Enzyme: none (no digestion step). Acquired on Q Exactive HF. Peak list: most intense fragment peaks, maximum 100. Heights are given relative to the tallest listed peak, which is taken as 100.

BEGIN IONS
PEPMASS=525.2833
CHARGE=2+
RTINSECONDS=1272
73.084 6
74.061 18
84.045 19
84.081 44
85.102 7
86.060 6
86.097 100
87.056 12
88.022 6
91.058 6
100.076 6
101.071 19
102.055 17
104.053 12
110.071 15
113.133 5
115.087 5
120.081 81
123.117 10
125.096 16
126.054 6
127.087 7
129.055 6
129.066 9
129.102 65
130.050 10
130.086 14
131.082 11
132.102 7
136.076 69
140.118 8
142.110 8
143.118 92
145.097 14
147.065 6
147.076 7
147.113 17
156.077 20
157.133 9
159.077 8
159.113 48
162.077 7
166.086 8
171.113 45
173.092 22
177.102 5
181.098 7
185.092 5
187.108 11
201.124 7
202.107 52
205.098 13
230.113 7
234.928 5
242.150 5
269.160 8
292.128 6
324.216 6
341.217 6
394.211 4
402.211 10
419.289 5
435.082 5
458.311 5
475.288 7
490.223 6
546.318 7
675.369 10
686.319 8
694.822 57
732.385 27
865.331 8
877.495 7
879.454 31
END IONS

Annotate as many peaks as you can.
147.113  y1 +K
475.288  y4 +TNL
546.318  y5 +A
675.369  y6 +E
732.385  y7 +G
879.454  y8 +F
171.113  b2 +AV
129.102  y1-18
130.086  y1-17
143.118  a2
74.061  immonium T
84.045  immonium E-18
84.081  immonium K-17
86.097  immonium L/I
87.056  immonium N
102.055  immonium E
120.081  immonium F

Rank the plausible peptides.
AVFGEATNLK (confident)

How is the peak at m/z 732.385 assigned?
The signal at m/z 732.385 corresponds to y7, namely the last 7 residues (GEATNLK), charge 1+.

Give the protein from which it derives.
DENN domain-containing protein 4C (DENND4C, Q5VZ89), residues 1018 to 1027.

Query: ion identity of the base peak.
m/z 86.097 is identified as immonium L/I, representing the immonium ion of leucine or isoleucine.